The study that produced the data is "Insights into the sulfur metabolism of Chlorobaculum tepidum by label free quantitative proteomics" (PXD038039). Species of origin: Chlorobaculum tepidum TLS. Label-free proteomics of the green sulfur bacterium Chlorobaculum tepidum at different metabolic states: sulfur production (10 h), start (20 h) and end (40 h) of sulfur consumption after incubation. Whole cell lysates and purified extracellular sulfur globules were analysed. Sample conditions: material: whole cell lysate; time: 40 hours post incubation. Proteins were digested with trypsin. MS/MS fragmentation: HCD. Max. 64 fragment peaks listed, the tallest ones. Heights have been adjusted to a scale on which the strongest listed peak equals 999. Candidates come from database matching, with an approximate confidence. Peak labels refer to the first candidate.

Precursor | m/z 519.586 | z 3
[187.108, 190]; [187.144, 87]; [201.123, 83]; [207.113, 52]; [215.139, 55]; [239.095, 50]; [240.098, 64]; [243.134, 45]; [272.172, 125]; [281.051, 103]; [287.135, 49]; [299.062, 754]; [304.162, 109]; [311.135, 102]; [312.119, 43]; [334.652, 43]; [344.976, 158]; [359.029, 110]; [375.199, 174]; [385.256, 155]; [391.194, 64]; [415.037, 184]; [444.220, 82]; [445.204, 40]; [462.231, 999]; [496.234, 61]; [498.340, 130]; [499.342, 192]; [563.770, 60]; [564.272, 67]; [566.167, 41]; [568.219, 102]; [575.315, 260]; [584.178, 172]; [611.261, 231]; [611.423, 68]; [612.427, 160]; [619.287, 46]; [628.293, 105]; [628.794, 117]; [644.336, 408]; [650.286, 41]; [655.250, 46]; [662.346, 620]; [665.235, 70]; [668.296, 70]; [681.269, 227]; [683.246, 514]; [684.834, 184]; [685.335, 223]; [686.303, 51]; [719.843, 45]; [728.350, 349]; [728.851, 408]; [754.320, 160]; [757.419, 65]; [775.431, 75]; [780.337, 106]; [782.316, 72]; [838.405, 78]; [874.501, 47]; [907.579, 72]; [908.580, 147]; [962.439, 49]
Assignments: 304.162: y2 +ER, 375.199: y3 +A, 462.231: y4 +S, 575.315: y5 +I, 662.346: y6 +S, 775.431: y7 +I, 874.501: y8 +V, 187.108: b2 +VS, 568.219: b5 +IE[Cation:Al]D, 683.246: b6 +D, 782.316: b7 +V, 287.135: y2-17, 444.220: y4-18, 445.204: y4-17, 644.336: y6-18, 757.419: y7-18, 665.235: b6-18, 655.250: a6, 754.320: a7
Interpretation: VSIEDDVISISAER, carrying an aluminium ion in place of three protons (+23.958 Da) at an undetermined site
Conf.: 90%
Precursor neutral mass: 1555.736 Da